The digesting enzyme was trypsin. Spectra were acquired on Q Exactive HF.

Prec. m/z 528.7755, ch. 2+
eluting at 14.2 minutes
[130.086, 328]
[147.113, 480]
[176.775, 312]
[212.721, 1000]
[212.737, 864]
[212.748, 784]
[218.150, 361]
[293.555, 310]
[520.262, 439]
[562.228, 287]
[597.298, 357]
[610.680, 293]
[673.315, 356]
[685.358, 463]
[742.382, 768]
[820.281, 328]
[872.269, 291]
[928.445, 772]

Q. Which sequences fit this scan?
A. KGEGPQNQAK, probability 99%

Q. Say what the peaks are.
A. 928.45 = y9, 742.38 = y7, 147.11 = y1, 685.36 = y6, 520.26 = parent-NH3^2, 218.15 = y2, 597.30 = b6, 130.09 = y1-NH3